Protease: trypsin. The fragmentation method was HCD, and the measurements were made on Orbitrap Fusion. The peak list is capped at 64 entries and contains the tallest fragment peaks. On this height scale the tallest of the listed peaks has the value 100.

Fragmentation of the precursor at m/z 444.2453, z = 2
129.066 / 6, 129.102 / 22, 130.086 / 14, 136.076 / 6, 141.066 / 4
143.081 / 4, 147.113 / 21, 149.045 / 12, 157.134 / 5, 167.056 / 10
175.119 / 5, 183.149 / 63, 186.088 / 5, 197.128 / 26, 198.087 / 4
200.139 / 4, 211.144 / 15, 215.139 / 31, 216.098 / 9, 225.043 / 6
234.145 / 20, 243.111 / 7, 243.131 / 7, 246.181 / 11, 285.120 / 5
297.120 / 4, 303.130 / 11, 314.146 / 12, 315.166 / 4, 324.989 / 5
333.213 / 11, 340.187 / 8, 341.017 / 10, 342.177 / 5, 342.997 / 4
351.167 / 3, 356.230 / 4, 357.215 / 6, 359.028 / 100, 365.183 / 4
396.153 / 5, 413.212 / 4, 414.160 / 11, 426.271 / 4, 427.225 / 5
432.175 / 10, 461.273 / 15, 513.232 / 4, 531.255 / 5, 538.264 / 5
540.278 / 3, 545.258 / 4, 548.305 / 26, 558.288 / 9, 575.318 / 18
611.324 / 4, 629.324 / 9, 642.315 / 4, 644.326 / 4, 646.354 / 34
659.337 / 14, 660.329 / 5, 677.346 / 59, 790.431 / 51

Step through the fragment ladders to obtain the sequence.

The precursor at m/z 444.2453 with charge 2+ has a neutral mass of 886.476 Da.

Reading the y ions from the C-terminus, with water plus a proton (19.018) as the start:
y1 147.113: +128.095 = K
y2 246.181: +99.068 = V
y4 461.273: +215.092 = a gap that fits N + T, or Q + S (order open)
y5 548.305: +87.032 = S
y6 677.346: +129.041 = E
y7 790.431: +113.085 = L/I
Between the last y ion and the whole peptide (MH+): 97.05 = P

The b ions, taken from the N-terminus, build up from a proton (1.007):
b2 211.144: +210.137 = a gap that fits L/I + P (order open)
b3 340.187: +129.043 = E
b ion 642.315: +302.128 = an open gap
From the last b ion up to MH+ less water: 227.16 = a gap that fits A + R, or K + V (order open)

Putting the steps together: PLES<gap 215.092>VK. This is not a full sequence. L = Leu or Ile.

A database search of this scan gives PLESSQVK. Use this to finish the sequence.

215.092 Da is SQ, whose residues add up to 215.091.
Whole peptide: calculated 886.476 Da, measured 886.476.

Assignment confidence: firm
Interpreted peaks: a2 = 183.149, y6 = 677.346, y7 = 790.431, y5 = 548.305, y1-H2O = 129.102, y1 = 147.113, y4 = 461.273, b2 = 211.144, y1-NH3 = 130.086, y6-H2O = 659.337, y2 = 246.181, internal-SSQ = 303.130, internal-ESSQ = 432.175, b3 = 340.187, y3-NH3 = 357.215, internal-SSQ-H2O = 285.120, internal-SQV = 315.166, b6 = 642.315, y3-H2O = 356.230